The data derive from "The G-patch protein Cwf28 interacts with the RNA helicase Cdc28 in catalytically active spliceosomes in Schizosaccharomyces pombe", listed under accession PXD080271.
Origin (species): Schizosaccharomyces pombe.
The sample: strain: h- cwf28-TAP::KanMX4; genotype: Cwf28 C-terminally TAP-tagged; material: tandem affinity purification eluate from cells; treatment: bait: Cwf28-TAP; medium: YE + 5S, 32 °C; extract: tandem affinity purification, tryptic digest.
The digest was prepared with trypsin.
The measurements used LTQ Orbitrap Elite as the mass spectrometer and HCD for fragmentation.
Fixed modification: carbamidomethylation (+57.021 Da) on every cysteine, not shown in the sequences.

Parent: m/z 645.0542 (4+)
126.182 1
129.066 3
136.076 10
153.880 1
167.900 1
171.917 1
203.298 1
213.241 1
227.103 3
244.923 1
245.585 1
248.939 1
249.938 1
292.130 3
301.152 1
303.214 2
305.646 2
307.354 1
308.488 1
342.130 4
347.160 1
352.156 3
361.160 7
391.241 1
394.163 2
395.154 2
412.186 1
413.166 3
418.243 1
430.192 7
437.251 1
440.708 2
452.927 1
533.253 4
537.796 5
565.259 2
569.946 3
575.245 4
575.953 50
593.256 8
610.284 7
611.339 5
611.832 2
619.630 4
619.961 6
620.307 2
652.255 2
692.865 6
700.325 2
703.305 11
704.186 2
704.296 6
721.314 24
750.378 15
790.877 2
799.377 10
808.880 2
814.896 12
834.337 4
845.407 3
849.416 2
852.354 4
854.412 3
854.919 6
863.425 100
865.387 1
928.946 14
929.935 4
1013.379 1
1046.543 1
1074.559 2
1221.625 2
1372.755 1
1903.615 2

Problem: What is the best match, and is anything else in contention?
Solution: QATEYQMPEDYFTEQGKLDRK (very high, 99%)

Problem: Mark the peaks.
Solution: y2 303.214 | y3 418.243 | y9 2+ 537.796 | y10 2+ 611.339 | y11 2+ 692.865 | y12 2+ 750.378 | y13 2+ 814.896 | y14 2+ 863.425 | y14 3+ 575.953 | y15 2+ 928.946 | y15 3+ 619.630 | b3 301.152 | b4 430.192 | b5 593.256 | b6 721.314 | b7 852.354 | y14-H2O 2+ 854.412 | y14-NH3 2+ 854.919 | b4-H2O 412.186 | b4-NH3 413.166 | b5-H2O 575.245 | b6-H2O 703.305 | b7-H2O 834.337 | a5 565.259 | PE internal 227.103 | YQ internal 292.130 | PED internal 342.130 | TEY internal 394.163 | imm. Y 136.076 | y15 3+ isotope 619.961

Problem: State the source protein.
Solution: Pre-mRNA-splicing factor ATP-dependent RNA helicase-like protein cdc28 (cdc28, Q10752), residues 298 to 318.

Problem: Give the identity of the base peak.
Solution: You are looking at y14 2+ at m/z 863.425, which corresponds to the last 14 residues (PEDYFTEQGKLDRK), charge 2+.